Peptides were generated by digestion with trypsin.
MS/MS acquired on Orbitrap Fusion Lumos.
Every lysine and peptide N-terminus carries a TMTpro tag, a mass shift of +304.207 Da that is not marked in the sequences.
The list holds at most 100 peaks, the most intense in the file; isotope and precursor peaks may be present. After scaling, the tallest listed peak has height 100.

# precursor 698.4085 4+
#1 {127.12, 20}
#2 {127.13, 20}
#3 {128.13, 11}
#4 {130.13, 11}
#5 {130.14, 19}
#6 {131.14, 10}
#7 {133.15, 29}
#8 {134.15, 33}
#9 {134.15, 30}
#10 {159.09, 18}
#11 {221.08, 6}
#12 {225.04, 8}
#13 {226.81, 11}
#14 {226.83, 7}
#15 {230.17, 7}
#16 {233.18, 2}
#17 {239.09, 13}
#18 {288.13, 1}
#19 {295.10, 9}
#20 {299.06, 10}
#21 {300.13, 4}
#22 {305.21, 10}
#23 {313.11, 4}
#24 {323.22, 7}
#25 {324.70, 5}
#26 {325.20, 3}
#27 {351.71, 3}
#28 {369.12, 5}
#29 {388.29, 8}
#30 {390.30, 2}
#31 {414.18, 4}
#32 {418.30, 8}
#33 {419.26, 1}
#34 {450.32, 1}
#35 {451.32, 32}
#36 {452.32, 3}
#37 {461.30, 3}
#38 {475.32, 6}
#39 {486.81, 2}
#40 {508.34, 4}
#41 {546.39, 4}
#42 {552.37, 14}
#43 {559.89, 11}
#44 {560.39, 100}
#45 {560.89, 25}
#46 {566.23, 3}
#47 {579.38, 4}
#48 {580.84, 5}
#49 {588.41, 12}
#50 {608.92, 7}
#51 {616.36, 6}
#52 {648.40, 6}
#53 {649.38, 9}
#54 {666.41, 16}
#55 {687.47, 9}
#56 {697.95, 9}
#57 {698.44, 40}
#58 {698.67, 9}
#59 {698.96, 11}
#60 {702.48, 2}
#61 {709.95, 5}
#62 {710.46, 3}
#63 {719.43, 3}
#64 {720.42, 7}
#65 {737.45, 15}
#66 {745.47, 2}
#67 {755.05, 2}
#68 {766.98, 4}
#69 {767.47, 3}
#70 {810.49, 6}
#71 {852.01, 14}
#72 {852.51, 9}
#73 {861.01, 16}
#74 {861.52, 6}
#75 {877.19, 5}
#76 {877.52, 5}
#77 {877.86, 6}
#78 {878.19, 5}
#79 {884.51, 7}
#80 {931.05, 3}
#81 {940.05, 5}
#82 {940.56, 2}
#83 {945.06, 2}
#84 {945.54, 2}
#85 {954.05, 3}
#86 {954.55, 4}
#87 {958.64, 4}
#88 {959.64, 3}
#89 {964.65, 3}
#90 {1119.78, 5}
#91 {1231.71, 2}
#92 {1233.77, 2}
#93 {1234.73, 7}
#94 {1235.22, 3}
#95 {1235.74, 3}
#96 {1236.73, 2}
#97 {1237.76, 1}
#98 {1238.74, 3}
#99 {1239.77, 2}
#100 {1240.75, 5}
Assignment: LGIVKPW[+15.9949]NSTWFANTK
How sure: 90%
Other contenders: none in contention
PTMs: oxidation on W7
Molecular formula: C113[13C]21H207N25[15N]6O32
Monoisotopic mass: 2789.6050 Da
Error: -0.0 ppm
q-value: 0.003
Neutral mass: 2789.605 Da
Residues whose order the peaks leave open: none
Fragment annotation:
y1: 451.32
y2: 552.37
y3: 666.41
y4: 737.45
y5: 884.51
b1: 418.30
b2: 475.32
b3: 588.41
b4: 687.47
b5: 1119.78
b5^2: 560.39
b6^2: 608.92
b7^2: 709.95
b8^2: 766.98
b9^2: 810.49
b10^2: 861.01
b11^2: 954.05
y3-18: 648.40
y3-17: 649.38
y3-18^2: 324.70
y3-17^2: 325.20
y4-18: 719.43
y4-17: 720.42
b10-18^2: 852.01
b11-18^2: 945.06
b11-17^2: 945.54
a1: 390.30
int(TW): 288.13
int(PW[+15.9949]): 300.13
int(PW[+15.9949]N): 414.18
int(GIVK): 702.48
W immonium: 159.09
tag ion: 305.21
tag reporter: 127.12
tag reporter: 127.13
tag reporter: 128.13
tag reporter: 130.13
tag reporter: 130.14
tag reporter: 131.14
tag reporter: 133.15
tag reporter: 134.15
tag reporter: 134.15
y1+i: 452.32
b5^2+i: 560.89
b7^2+i: 710.46
b8^2+i: 767.47
b10-18^2+i: 852.51
b10^2+i: 861.52
b11^2+i: 954.55